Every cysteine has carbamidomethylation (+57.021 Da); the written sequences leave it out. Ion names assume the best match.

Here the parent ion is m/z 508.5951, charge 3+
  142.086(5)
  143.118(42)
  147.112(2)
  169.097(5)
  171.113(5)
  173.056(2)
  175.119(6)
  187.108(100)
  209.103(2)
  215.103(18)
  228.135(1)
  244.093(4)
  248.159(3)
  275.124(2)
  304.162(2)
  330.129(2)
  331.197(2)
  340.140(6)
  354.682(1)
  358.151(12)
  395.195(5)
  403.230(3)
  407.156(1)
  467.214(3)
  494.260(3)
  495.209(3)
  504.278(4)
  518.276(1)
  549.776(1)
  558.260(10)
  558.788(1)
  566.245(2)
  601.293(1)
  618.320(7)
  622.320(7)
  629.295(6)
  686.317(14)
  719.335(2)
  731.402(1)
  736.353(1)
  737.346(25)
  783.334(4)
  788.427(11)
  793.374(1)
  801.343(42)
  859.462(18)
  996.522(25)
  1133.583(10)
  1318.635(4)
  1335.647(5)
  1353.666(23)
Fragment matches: a2 at 143.12; b2 at 171.11; y1 at 175.12; b3 at 228.14; y2 at 304.16; internal GYH at 358.15; y3 at 403.23; internal GYHH at 495.21; y4 at 504.28; y5-NH3 at 601.29; y5 at 618.32; y6 at 731.40; b7 at 736.35; y7 at 788.43; b8 at 793.37; y8 at 859.46; y9 at 996.52; y10 at 1133.58; y12-H2O at 1335.65; y12 at 1353.67
Assignment: GIGYHHAGLNTVER
How sure: 99%
Formula: C66H102N22O20 | Explained intensity: 39% | Cleavages seen: 12 of 13 | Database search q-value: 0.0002 | Source protein: Uncharacterized helicase C28H8.3 (C28H8.3, Q09475) | Location: 1281-1294 | Species: Caenorhabditis elegans

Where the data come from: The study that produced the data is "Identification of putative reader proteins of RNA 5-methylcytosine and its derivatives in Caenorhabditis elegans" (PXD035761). Origin (species): Caenorhabditis elegans. Recorded for this sample: material: whole worm lysate, RNA bait pulldown; time: gravid adult; medium: NGM plates with E. coli HB101. Protein digestion was performed with trypsin. The measurements were made on Q Exactive. Where isotope peaks gave a fragment's charge, it was converted to its singly charged m/z.